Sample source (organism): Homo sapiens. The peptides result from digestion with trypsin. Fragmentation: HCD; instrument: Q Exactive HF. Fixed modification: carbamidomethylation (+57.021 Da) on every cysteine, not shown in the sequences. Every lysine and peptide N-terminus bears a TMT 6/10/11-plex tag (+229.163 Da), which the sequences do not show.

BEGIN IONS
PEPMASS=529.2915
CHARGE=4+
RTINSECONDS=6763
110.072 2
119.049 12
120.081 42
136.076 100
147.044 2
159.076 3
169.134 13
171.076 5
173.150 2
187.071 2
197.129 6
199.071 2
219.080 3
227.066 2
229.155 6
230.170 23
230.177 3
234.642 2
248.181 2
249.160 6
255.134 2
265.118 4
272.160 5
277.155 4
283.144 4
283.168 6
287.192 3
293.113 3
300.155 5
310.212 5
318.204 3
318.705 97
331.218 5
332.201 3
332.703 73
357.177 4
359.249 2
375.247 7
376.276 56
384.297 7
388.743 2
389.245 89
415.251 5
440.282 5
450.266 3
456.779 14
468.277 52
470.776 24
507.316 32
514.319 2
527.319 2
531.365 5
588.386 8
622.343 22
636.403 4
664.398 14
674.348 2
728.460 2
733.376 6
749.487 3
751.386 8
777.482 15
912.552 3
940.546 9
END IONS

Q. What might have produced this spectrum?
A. THPVLYLFYEDMK [99%]

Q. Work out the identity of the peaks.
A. 110.072 (imm. H) | 120.081 (imm. F) | 136.076 (imm. Y) | 169.134 (internal-PV-CO) | 197.129 (internal-PV) | 230.170 (intact tag) | 234.642 (b2++) | 249.160 (internal-LY-CO) | 265.118 (internal-YE-CO) | 277.155 (internal-LY) | 283.168 (b3++) | 293.113 (internal-YE) | 310.212 (internal-PVL) | 331.218 (b1) | 332.703 (b4++) | 359.249 (y1-NH3) | 376.276 (y1) | 389.245 (b5++) | 440.282 (a2) | 450.266 (b2-H2O) | 468.277 (b2) | 470.776 (b6++) | 507.316 (y2) | 527.319 (b7++) | 622.343 (y3) | 636.403 (a4) | 664.398 (b4) | 733.376 (y4-H2O) | 749.487 (a5) | 751.386 (y4) | 777.482 (b5) | 912.552 (a6) | 940.546 (b6)

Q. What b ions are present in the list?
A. b1, b2, b3, b4, b5, b6 and b7.